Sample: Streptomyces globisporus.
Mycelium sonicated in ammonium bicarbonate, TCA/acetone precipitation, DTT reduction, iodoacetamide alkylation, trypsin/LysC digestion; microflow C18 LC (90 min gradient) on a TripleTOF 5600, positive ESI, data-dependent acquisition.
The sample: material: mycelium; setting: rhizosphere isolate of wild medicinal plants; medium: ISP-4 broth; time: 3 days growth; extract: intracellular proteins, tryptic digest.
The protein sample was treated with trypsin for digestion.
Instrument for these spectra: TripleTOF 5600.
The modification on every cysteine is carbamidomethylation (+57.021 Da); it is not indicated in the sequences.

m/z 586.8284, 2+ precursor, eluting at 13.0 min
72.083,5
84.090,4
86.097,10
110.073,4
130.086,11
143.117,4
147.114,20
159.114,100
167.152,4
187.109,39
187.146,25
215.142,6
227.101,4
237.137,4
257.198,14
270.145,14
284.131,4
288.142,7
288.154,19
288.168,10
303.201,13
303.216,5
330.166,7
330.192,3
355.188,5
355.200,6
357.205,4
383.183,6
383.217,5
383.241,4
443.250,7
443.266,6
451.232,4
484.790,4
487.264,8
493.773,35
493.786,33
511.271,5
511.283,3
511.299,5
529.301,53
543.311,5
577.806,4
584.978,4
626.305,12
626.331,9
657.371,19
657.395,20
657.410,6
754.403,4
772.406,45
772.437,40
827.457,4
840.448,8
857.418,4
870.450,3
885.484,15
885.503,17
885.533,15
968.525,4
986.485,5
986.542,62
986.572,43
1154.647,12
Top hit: SVTIDKPEGVK
Confidence: near certain, 99%
Formula: C51H89N13O18
Explained intensity: 57%
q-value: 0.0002
Protein's organism: Streptomyces globisporus
Neutral mass: 1171.642 Da
Order taken from the database: P7-E8, G9-V10
Fragment matches:
159.114	a2
986.542	y9
529.301	y5
772.406	y7
187.109	b2
493.773	y9^2+
657.395	y6
147.114	y1
288.154	b3
885.503	y8
270.145	b3-H2O
303.201	y3
130.086	y1-NH3
86.097	immonium L/I
330.166	int(TID)
443.250	y8^2+
543.311	y10^2+
72.083	immonium V
754.403	y7-H2O
227.101	int(PE)
968.525	y9-H2O
870.450	b8
511.283	y5-H2O